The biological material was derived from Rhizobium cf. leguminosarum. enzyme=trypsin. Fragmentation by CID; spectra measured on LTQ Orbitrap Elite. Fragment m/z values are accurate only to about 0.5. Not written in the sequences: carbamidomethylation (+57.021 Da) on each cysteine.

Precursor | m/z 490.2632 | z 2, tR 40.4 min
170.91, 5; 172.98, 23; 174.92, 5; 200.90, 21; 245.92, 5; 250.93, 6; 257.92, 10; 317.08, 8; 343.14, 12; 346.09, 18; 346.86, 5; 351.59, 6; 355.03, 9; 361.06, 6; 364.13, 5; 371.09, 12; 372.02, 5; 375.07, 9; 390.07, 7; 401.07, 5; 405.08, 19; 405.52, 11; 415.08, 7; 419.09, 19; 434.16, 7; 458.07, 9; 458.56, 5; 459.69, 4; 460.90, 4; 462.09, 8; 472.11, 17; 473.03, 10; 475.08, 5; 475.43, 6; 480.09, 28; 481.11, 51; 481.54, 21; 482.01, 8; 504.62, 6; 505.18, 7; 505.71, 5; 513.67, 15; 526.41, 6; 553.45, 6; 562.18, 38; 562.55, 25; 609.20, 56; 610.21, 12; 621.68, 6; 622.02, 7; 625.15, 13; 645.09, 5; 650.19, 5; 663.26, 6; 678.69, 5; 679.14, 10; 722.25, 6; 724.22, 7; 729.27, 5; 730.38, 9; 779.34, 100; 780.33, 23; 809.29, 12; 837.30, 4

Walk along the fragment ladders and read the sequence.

The precursor's neutral mass is 978.512 Da, given m/z 490.2632 and charge 2+.

Reading the y ions from the C-terminus, with water plus a proton (19.018) as the start:
y1 174.92: +155.90 = R
y2 245.92: +71.00 = A
y3 317.08: +71.16 = A
y4 480.09: +163.01 = Y
y5 609.20: +129.11 = E
y6 722.25: +113.05 = L/I
y7 779.34: +57.09 = G
Step from the final y ion to the whole peptide (MH+): 200.18 = possibly A + E, or L/I + S, or T + V

In the b series, reading runs from the N-terminus and begins at a proton (1.007):
b2 200.90: +199.89 = possibly A + E, or L/I + S, or T + V
b3 257.92: +57.02 = G
b4 371.09: +113.17 = L/I
b6 663.26: +292.17 = possibly E + Y
Step from the final b ion to the whole peptide (MH+ - H2O): 298.25 = a gap of unknown composition

The steps fix (199.89 Da)GLEYAAR, where a mass stands for residues that they leave open. Read L as L or I.

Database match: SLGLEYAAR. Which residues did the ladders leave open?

The gap of 199.89 is SL, calculated 200.116.
Whole peptide: calculated 978.513 Da, measured 978.512.

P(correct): 0.99
Fragment ions: 779.34 -> y7 | 609.20 -> y5 | 481.11 -> parent-H2O(2+) | 480.09 -> y4 | 172.98 -> a2 | 780.33 -> y7 isotope | 200.90 -> b2 | 472.11 -> a5 | 371.09 -> b4 | 610.21 -> y5 isotope | 343.14 -> a4 | 257.92 -> b3 | 462.09 -> y4-H2O | 317.08 -> y3 | 390.07 -> y7(2+) | 663.26 -> b6 | 722.25 -> y6 | 174.92 -> y1 | 245.92 -> y2